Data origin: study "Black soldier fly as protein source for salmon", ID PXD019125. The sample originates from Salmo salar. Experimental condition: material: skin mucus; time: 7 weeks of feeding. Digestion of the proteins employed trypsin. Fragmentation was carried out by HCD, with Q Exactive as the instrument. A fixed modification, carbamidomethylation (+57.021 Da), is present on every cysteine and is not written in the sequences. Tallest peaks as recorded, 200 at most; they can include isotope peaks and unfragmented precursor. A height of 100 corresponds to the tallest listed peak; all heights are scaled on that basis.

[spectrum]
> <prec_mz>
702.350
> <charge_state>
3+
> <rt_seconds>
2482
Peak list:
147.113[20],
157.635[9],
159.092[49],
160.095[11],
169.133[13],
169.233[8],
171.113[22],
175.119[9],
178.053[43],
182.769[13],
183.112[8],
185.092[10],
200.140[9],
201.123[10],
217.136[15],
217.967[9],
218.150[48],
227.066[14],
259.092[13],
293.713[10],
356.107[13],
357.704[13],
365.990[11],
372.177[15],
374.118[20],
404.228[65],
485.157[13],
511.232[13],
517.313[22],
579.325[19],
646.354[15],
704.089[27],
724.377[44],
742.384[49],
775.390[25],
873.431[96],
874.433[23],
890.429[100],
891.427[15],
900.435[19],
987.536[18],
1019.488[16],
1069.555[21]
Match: AVIGHTYMLTQDEELWAK [99%]
PTMs: none
Formula: C95H145N23O29S
Intensity explained: 71%
Cleavages seen: 11 of 17
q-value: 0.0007
Peak labels:
m/z 147.113: y1
m/z 218.150: y2
m/z 404.228: y3
m/z 517.313: y4
m/z 646.354: y5
m/z 775.390: y6
m/z 890.429: y7
m/z 171.113: b2
m/z 579.325: b6
m/z 742.384: b7
m/z 873.431: b8
m/z 200.140: y2-H2O
m/z 201.123: y2-NH3
m/z 724.377: b7-H2O
m/z 1069.555: b10-H2O
m/z 259.092: int(EE)
m/z 356.107: int(DEE-H2O)
m/z 372.177: int(EEL)
m/z 374.118: int(DEE)
m/z 159.092: immonium W
m/z 160.095: immonium W 13C
m/z 874.433: b8 13C
m/z 891.427: y7 13C